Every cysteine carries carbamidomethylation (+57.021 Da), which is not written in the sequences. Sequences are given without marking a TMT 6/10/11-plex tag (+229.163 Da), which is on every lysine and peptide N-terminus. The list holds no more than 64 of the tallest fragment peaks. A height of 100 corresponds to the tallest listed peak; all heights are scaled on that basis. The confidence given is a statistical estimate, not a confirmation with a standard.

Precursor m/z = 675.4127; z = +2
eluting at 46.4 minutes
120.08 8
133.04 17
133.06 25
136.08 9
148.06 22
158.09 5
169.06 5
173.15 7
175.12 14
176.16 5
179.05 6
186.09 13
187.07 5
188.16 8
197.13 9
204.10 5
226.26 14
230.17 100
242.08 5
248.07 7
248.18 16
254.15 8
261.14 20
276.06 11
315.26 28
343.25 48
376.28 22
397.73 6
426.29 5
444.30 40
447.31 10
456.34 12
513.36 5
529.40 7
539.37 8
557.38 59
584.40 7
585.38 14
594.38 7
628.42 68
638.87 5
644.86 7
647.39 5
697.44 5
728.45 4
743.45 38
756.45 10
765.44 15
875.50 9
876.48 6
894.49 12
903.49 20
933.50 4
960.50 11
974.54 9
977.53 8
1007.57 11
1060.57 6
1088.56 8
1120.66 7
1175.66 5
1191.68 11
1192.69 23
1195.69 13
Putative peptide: LLEGNFAK
ID confidence: near certain
Monoisotopic mass: 1348.8120 Da
Error: -0.9 ppm
Explained intensity: 40%
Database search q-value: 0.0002
Protein's organism: Homo sapiens
Precursor neutral mass: 1348.811 Da
Ion assignments: 120.08 imm F, 230.17 intact tag, 315.26 a1, 343.25 b1, 376.28 y1, 447.31 y2, 456.34 b2, 557.38 a3, 585.38 b3, 594.38 y3, 728.45 a5, 756.45 b5, 765.44 y5, 876.48 y6-H2O, 894.49 y6, 974.54 b7, 1007.57 y7

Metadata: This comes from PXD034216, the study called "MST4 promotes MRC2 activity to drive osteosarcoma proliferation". The sample was sourced from Homo sapiens. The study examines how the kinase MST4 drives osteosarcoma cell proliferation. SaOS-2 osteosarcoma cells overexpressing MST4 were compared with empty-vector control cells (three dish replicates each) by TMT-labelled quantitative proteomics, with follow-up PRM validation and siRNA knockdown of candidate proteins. Digestion of the proteins employed trypsin. Precursors were fragmented using HCD; instrument: Orbitrap Fusion.